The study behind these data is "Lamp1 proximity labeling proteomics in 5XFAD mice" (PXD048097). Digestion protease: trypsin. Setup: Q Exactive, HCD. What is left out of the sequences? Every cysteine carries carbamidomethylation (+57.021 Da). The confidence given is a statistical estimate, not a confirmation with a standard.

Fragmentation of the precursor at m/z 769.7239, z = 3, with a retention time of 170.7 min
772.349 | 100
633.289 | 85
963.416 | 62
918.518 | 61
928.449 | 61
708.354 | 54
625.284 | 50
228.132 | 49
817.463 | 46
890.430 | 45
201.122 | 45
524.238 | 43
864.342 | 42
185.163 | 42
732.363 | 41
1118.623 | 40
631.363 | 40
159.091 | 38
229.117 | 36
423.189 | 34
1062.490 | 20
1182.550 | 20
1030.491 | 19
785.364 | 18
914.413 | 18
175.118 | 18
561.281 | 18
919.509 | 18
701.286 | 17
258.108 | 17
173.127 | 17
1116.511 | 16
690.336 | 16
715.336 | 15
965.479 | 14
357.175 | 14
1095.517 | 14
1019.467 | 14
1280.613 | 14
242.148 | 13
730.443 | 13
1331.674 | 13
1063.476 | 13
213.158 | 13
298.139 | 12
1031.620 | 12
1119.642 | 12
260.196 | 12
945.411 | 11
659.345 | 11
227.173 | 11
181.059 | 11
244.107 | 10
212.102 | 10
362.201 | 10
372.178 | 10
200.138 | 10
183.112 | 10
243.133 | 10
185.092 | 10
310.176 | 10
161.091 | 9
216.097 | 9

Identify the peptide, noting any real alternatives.
1. VQEDLEAEFQSLTSVLEELK (almost certain, 99%)

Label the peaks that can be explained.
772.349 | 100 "unknown"
633.289 | 85 "unknown"
963.416 | 62 "unknown"
918.518 | 61 "y8"
928.449 | 61 "unknown"
708.354 | 54 "unknown"
625.284 | 50 "unknown"
228.132 | 49 "b2"
817.463 | 46 "y7"
890.430 | 45 "unknown"
201.122 | 45 "unknown"
524.238 | 43 "unknown"
864.342 | 42 "unknown"
185.163 | 42 "unknown"
732.363 | 41 "unknown"
1118.623 | 40 "y10"
631.363 | 40 "y5"
159.091 | 38 "unknown"
229.117 | 36 "unknown"
423.189 | 34 "unknown"
1062.490 | 20 "unknown"
1182.550 | 20 "unknown"
1030.491 | 19 "unknown"
785.364 | 18 "b7"
914.413 | 18 "b8"
175.118 | 18 "unknown"
561.281 | 18 "unknown"
919.509 | 18 "unknown"
701.286 | 17 "unknown"
258.108 | 17 "unknown"
173.127 | 17 "unknown"
1116.511 | 16 "unknown"
690.336 | 16 "unknown"
715.336 | 15 "unknown"
965.479 | 14 "unknown"
357.175 | 14 "b3"
1095.517 | 14 "unknown"
1019.467 | 14 "unknown"
1280.613 | 14 "unknown"
242.148 | 13 "unknown"
730.443 | 13 "unknown"
1331.674 | 13 "unknown"
1063.476 | 13 "unknown"
213.158 | 13 "unknown"
298.139 | 12 "unknown"
1031.620 | 12 "unknown"
1119.642 | 12 "unknown"
260.196 | 12 "y2"
945.411 | 11 "unknown"
659.345 | 11 "unknown"
227.173 | 11 "unknown"
181.059 | 11 "unknown"
244.107 | 10 "unknown"
212.102 | 10 "unknown"
362.201 | 10 "unknown"
372.178 | 10 "LEE internal"
200.138 | 10 "a2"
183.112 | 10 "unknown"
243.133 | 10 "unknown"
185.092 | 10 "unknown"
310.176 | 10 "unknown"
161.091 | 9 "unknown"
216.097 | 9 "unknown"
Probable second peptide in the scan: WGEAGAEYVVESTGVFTTM[+15.9949]EK, 3+, precursor 769.69. Ions: b2 244.11, y3 423.19, y4 524.24, y5 625.28, b7 701.29, y6 772.35, b9 963.42, b10 1062.49